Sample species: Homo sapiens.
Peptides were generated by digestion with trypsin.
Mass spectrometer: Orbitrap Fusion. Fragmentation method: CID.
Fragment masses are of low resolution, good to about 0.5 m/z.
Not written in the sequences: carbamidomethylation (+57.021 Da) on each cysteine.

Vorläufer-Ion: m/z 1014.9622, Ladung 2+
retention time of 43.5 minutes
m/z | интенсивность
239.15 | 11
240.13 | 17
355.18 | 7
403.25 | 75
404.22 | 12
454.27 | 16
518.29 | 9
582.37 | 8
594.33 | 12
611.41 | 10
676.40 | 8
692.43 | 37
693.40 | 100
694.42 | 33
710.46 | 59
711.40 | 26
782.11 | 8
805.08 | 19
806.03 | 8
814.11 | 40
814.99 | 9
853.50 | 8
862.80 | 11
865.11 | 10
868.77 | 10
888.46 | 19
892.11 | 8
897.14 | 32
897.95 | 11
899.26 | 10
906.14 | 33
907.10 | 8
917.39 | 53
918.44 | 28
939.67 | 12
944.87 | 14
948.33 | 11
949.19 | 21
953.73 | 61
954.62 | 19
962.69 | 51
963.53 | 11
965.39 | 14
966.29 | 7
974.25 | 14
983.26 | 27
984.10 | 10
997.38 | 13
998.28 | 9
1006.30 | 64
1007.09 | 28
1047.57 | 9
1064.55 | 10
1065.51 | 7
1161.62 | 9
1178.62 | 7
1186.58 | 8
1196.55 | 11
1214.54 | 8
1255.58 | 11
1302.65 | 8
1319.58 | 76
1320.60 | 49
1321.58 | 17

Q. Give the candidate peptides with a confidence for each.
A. QKPQEVPQENGM(+15.99)EDPSIS
Assignment confidence: secure
Alternative assignments: none in contention

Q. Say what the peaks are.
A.
y4: 403.25
y5: 518.29
y9: 965.39
y12: 1319.58
b5: 611.41
b6: 710.46
b9: 1064.55
b10: 1178.62
b14^2+: 814.11
b16^2+: 906.14
b17^2+: 962.69
y9-17: 948.33
y12-17: 1302.65
b2-18: 239.15
b2-17: 240.13
b5-17: 594.33
b6-18: 692.43
b6-17: 693.40
b8-18: 917.39
b9-17: 1047.57
b10-17: 1161.62
b15-18^2+: 853.50
a4: 454.27
p-18^2+: 1006.30
y4 13C: 404.22
b6-17 13C: 694.42
b6 13C: 711.40
y9 13C: 966.29
b9 13C: 1065.51
y12 13C: 1320.60

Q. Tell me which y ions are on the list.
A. y4, y5, y9 and y12.

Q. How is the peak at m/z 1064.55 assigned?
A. The signal at m/z 1064.55 is annotated b9: the first 9 residues (QKPQEVPQE), charge 1+.

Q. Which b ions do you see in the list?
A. b5, b6, b9, b10, b14, b16 and b17.

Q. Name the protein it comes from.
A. Nucleolar protein 56 (NOP56, O00567), residues 485 to 502.